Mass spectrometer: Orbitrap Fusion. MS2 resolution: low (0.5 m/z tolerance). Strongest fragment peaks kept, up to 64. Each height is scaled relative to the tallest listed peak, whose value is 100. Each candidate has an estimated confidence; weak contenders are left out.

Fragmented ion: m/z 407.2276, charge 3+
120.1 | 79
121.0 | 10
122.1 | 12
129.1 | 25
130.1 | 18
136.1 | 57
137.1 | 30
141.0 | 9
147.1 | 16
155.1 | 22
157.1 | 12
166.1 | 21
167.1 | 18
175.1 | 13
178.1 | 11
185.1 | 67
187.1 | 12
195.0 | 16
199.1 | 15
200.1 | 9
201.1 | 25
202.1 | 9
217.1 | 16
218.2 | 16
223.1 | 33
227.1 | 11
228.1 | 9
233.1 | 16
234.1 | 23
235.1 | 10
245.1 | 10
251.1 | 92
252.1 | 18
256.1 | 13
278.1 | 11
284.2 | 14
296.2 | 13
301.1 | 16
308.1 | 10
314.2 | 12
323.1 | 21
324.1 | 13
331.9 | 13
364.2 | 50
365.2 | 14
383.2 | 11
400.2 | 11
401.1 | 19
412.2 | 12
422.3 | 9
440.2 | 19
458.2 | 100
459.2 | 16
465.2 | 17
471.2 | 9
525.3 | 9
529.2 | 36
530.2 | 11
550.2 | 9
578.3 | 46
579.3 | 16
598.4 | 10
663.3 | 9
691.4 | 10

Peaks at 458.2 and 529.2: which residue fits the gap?
For a gap of 71.0, the match is alanine (A), with residue mass 71.0.

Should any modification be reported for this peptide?
Yes. What should be reported: a heavy SILAC label on R11.

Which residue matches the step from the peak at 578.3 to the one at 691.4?
A residue mass of 113.1, that of leucine or isoleucine (L/I), matches the observed gap of 113.1.

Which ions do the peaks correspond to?
185.1 y1 | 223.1 a2 | 233.1 b2-H2O | 251.1 b2 | 296.2 y2-H2O | 314.2 y2 | 364.2 b3 | 365.2 b3 iso1 | 383.2 y3-H2O | 401.1 y3 | 440.2 y4-H2O | 458.2 y4 | 459.2 y4 iso1 | 529.2 y5 | 530.2 y5 iso1 | 578.3 b5 | 579.3 b5 iso1 | 691.4 b6

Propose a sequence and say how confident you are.
LHLVDLAGSER[+10.0083]
Estimated confidence: 0.95
Competing matches: none close